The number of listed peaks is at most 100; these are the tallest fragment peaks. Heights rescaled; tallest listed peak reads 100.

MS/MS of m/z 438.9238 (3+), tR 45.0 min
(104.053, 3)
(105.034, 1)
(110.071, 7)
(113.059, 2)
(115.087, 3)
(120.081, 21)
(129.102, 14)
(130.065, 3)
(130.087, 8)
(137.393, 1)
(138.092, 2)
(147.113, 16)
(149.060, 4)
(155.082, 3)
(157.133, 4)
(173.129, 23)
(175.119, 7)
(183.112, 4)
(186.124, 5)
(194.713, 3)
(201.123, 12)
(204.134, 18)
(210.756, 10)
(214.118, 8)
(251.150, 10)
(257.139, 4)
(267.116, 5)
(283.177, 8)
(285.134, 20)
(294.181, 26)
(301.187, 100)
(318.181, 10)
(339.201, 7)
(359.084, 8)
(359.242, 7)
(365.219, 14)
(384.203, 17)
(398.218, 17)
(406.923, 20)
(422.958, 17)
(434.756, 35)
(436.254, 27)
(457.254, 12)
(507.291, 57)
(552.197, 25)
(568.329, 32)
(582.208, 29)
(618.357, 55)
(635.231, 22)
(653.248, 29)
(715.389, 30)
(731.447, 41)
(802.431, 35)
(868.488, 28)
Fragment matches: Imm-H 110.071, Imm-F 120.081, y1-H2O 129.102, y1-NH3 130.087, y1 147.113, a2 173.129, b2-H2O 183.112, y2-H2O 186.124, b2 201.123, y2 204.134, y3-H2O 283.177, y3 301.187, LFG internal 318.181, VFH internal 384.203, FHL internal 398.218, y8^2+ 434.756, y6 618.357, y7 731.447
Best candidate: VTVFHLFGLPGK - 99%
Monoisotopic mass: 1313.7496 Da; Mass error: -0.0 ppm; Matched intensity: 44%; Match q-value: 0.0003; Precursor neutral mass: 1313.750 Da; Order taken from the database: V1-T2, V3-F4, F7-L9

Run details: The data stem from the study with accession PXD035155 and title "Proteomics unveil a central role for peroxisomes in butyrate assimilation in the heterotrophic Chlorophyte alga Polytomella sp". The origin of the sample is Polytomella sp. SAG 198.80. Sample conditions: strain: SAG 198.80; material: cells; medium: HBP medium with butyrate (1 gC/L); time: exponential growth phase. The sample was digested using trypsin. Measured on Q Exactive HF.